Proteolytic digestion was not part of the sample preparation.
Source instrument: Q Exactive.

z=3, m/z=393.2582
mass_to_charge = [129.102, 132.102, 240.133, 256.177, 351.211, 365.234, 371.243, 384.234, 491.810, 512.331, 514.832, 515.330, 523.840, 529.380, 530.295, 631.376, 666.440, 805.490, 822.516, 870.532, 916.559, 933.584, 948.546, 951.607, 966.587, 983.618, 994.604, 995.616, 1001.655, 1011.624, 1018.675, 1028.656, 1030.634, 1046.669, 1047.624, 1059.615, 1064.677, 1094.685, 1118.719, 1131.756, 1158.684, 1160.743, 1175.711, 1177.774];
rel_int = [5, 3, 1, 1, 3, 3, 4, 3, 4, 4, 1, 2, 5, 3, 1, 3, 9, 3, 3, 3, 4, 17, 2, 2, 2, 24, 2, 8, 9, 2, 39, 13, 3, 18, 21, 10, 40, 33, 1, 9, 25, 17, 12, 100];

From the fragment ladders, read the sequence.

At charge 3+, a precursor m/z of 393.2582 gives a neutral mass of 1176.753 Da.

y series (read from the C-terminus; start 19.018, water plus a proton):
y1 132.102: +113.084 = L/I
y 529.380: +397.278 = an unresolved gap
y 666.440: +137.060 = H
Subtract the last y ion from the whole peptide (MH+): 511.32 = an unresolved gap

b ladder, starting at 1.007 for a proton, read from the N-terminus:
b2 256.177: +255.170 = tentatively R + V, order unknown
b3 384.234: +128.057 = Q
b4 512.331: +128.097 = K
b6 805.490: +293.159 = tentatively H + R, order unknown
b7 933.584: +128.094 = K
b8 1046.669: +113.085 = L/I
MH+ less water exceeds the last b ion by 113.08, corresponding to L/I

Between the cleavages of b 805.490 and y 529.380, by the precursor mass: 156.10 = R

Combined: <gap 255.170>QKHRKLL. These steps give only the mass of each gap. I and L are not distinguished.

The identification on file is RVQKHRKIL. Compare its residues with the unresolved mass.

The gap of 255.170 is RV, calculated 255.170.
Its calculated mass is 1176.757 Da, and the precursor gives 1176.753.

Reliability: firm, 99%
Peaks accounted for:
1018.675: a8
1046.669: b8
933.584: b7
1028.656: b8-H2O
666.440: y5
523.840: b8 2+
512.331: b4
916.559: b7-NH3
529.380: y4
132.102: y1
805.490: b6
631.376: b5-H2O
384.234: b3
515.330: b8-NH3 2+
256.177: b2
514.832: b8-H2O 2+